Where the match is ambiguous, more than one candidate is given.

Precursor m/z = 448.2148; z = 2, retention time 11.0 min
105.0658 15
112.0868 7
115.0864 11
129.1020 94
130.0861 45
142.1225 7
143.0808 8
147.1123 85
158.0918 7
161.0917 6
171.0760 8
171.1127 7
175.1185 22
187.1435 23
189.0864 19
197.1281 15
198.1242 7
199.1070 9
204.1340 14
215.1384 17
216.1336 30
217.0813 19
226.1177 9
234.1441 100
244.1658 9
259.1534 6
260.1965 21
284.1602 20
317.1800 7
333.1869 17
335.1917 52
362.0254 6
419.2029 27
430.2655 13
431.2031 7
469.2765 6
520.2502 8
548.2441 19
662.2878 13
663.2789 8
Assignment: RFDENSK (90%)
PTMs: none
Molecular formula: C37H58N12O14
Calculated mass: 894.4195 Da
Error: -5.0 ppm
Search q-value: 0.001
Species: Drosophila melanogaster
Order not fixed by the main ion series: R1-D3
Interpreted peaks:
imm. R-NH3 112.0868
y1-H2O+ 129.1020
y1-NH3+ 130.0861
y1+ 147.1123
y2-H2O+ 216.1336
y2+ 234.1441
b3+ 419.2029
a4+ 520.2502
b4+ 548.2441
b5+ 662.2878

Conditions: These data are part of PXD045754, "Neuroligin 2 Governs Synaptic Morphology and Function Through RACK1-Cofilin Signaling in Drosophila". The sample analysed here came from Drosophila melanogaster. Sample conditions: extract: affinity pull-down. Digestion was done with trypsin. Instrument: Q Exactive; fragmentation: HCD.